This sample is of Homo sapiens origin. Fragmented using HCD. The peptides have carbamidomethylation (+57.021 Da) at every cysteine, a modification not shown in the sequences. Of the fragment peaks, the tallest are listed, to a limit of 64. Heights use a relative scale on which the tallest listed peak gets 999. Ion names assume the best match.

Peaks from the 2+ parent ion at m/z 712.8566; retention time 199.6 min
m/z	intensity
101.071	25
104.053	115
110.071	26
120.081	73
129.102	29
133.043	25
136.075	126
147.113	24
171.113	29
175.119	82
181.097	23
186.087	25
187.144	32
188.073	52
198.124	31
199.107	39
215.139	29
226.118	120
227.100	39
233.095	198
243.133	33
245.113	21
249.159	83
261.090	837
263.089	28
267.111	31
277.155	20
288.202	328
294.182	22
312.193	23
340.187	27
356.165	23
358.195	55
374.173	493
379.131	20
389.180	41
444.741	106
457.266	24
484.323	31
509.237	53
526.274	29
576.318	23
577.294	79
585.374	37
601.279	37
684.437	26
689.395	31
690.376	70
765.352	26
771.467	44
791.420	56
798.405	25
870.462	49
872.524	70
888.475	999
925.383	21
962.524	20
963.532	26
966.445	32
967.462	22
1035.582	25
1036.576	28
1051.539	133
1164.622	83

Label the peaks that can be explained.
175.12 is y1; 288.20 is y2; 577.29 is y5; 690.38 is y6; 791.42 is y7; 888.48 is y8; 444.74 is y8 2+; 1051.54 is y9; 526.27 is y9 2+; 1164.62 is y10; 261.09 is b2; 374.17 is b3; 870.46 is y8-H2O; 356.17 is b3-H2O; 233.10 is a2; 171.11 is internal PT-CO; 181.10 is internal PT-H2O; 187.14 is internal TI-CO; 199.11 is internal PT; 215.14 is internal TI; 243.13 is internal EL; 249.16 is internal LY-CO; 277.16 is internal LY; 294.18 is internal PTI-H2O; 312.19 is internal PTI; 601.28 is internal PTISSD; 104.05 is imm. M; 136.08 is imm. Y

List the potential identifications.
MELYPTISSDIR (99%)

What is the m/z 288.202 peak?
m/z 288.202 is y2: the last 2 residues (IR), charge 1+.

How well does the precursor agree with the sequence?
Taking 712.8581 as the calculated m/z, the error equals -2.2 ppm.

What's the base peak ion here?
m/z 888.475 is identified as y8, representing the last 8 residues (PTISSDIR), charge 1+.

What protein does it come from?
Pre-mRNA-processing factor 40 homolog A (PRPF40A, O75400), residues 634 to 645.